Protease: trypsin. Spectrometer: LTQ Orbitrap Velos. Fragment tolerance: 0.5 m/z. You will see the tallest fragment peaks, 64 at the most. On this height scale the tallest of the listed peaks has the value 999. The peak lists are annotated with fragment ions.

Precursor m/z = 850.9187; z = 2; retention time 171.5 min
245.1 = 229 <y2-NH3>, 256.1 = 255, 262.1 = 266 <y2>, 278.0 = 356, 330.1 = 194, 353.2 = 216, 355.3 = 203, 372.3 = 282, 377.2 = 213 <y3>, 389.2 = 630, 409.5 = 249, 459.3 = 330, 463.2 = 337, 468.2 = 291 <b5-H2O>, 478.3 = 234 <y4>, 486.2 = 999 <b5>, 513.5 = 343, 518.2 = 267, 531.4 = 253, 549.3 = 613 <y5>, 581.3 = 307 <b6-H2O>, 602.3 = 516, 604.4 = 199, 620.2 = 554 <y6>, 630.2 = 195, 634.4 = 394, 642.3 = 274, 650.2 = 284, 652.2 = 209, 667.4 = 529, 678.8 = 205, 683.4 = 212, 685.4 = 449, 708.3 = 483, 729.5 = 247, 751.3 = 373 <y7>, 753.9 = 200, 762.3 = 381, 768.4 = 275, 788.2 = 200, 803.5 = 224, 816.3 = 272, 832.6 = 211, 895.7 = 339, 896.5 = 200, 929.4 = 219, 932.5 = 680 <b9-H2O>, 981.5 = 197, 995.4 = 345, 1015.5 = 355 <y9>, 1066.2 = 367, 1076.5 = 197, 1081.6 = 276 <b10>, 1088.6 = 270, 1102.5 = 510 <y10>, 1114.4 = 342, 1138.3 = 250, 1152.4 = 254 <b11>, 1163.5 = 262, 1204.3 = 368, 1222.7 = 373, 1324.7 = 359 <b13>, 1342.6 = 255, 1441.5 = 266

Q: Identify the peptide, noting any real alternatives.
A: [Acetyl]-SVVGTLSTYMAATDSR - almost certain

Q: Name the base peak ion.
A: Peak m/z 486.2 -> b5: the first 5 residues (SVVGT), charge 1+.

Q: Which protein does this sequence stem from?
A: Glycosomal membrane like protein (CGC21_15755, A0A3Q8IB71), residues 2 to 17 (other genes whose proteins hold it: 1).

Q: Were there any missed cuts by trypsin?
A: None present.